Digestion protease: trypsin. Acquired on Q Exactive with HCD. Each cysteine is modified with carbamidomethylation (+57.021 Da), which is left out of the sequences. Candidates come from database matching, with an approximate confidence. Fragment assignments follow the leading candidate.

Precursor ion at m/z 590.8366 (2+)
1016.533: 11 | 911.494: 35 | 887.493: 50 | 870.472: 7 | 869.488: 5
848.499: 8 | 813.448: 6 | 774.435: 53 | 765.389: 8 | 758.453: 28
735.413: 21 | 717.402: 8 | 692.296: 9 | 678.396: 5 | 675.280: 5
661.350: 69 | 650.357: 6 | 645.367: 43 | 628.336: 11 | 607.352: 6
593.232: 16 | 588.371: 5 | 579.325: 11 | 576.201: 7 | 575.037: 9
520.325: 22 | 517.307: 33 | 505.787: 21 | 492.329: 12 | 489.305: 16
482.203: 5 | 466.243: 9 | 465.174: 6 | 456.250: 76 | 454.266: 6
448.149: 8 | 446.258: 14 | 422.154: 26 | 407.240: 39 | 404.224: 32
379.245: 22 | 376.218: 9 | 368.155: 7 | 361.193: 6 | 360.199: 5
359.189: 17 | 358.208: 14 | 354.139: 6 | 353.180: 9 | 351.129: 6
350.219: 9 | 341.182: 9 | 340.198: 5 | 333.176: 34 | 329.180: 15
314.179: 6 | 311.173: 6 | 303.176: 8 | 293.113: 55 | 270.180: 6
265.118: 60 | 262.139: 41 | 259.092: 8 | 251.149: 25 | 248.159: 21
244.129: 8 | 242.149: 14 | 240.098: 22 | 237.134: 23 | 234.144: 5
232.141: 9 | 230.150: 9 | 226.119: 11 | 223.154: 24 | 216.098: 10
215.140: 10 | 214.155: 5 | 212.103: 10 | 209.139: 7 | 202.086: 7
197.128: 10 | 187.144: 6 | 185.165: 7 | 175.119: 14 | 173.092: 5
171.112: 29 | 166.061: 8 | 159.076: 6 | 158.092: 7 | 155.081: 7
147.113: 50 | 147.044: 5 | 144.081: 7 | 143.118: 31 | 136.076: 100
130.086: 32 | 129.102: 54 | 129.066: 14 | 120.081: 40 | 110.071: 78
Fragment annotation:
ion	m/z
y1 +K	147.113
y2 +D	262.139
y3 +A	333.176
y4 +I	446.258
y6 +SQ	661.350
y7 +I	774.435
y8 +H	911.494
y8²⁺	456.250
y9²⁺ +V	505.787
b2 +GL	171.112
b3 +V	270.180
b4 +H	407.240
b5 +I	520.325
b6 +S	607.352
b7 +Q	735.413
b8 +I	848.499
y1-H2O	129.102
y1-NH3	130.086
y2-H2O	244.129
b7-H2O	717.402
a2	143.118
a4	379.245
a5	492.329
internal ISQ-H2O	311.173
internal ISQ	329.180
internal LVH	350.219
internal HISQ	466.243
immonium H	110.071
Best candidate: GLVHISQIADK (secure)
PTMs: none | Precursor error: -2.1 ppm | Cleavages seen: 9 of 10 | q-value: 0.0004 | Precursor neutral mass: 1179.659 Da | Residues the ladder does not order: G1-L2